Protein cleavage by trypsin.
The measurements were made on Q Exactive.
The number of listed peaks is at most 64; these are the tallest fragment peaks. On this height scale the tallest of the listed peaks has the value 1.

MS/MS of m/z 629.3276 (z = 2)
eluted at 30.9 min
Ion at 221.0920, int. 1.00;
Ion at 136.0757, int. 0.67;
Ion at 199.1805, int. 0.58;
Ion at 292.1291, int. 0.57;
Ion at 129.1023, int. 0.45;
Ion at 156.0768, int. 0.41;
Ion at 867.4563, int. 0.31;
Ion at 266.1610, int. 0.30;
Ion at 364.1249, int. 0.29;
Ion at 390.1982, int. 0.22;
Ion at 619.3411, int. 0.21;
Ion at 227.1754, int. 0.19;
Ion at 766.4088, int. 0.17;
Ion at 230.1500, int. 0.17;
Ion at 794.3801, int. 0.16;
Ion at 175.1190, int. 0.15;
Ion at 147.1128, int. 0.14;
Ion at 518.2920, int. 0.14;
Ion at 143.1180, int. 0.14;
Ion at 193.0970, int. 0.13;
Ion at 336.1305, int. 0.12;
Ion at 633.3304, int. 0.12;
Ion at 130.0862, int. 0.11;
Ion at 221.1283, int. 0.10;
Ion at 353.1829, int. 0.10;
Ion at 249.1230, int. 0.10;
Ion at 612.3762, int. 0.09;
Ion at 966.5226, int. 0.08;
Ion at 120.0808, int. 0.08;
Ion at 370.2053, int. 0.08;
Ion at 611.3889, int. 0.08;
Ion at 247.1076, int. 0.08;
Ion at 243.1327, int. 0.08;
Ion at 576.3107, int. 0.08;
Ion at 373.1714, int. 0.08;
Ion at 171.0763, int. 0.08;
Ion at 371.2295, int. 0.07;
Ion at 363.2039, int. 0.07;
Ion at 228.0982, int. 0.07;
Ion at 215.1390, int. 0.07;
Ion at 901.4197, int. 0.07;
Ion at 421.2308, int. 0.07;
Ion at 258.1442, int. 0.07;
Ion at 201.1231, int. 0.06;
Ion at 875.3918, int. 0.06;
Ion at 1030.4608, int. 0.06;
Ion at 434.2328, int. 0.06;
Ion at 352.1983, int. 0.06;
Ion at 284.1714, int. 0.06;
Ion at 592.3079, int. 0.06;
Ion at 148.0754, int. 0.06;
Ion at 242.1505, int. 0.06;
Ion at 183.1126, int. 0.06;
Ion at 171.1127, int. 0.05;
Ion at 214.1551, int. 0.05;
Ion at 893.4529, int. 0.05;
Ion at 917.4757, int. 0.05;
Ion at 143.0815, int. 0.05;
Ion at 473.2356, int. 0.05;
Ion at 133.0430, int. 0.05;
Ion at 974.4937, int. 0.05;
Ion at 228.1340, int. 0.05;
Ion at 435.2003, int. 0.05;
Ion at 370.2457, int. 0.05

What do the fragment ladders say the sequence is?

Taking the precursor at m/z 629.3276 with its charge of 2+, we get a neutral mass of 1256.641 Da.

y ions: C-terminus first, starting mass water plus a proton (19.018):
y1 147.1128: +128.0950 = K
y3 390.1982: +243.0854 = a gap (could be D + Q, or E + N, or G + W, in either order)
y4 518.2920: +128.0938 = K
y5 619.3411: +101.0491 = T
y6 766.4088: +147.0677 = F
y7 867.4563: +101.0475 = T
y8 966.5226: +99.0663 = V
From the final y ion to the whole peptide (MH+): 291.13 = a gap (could be Q + Y, in either order)

In the b series, reading runs from the N-terminus and begins at a proton (1.007):
b2 221.0920: +220.0847 = a gap (could be G + Y, in either order)
b3 292.1291: +71.0371 = A

Together the steps give [220.0847]AVTFTK[243.0854]K, with each open stretch written as its mass.

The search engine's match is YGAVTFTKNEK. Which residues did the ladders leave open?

YG weighs 220.085, for the gap of 220.0847.
NE weighs 243.086, for the gap of 243.0854.
Its calculated mass is 1256.640 Da, and the precursor gives 1256.641.

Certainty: 99%
Marked peaks: imm F = 120.0808, y1-H2O = 129.1023, y1-NH3 = 130.0862, imm Y = 136.0757, internal AV-CO = 143.1180, y1 = 147.1128, internal AV = 171.1127, internal VT-H2O = 183.1126, a2 = 193.0970, internal VT = 201.1231, b2 = 221.0920, internal TF-CO = 221.1283, internal GAV = 228.1340, internal TK = 230.1500, internal TF = 249.1230, y2-H2O = 258.1442, b3 = 292.1291, y3-NH3 = 373.1714, y3 = 390.1982, y7++ = 434.2328, internal TKNE = 473.2356, y4 = 518.2920, y5 = 619.3411, y6 = 766.4088, y7 = 867.4563, y8 = 966.5226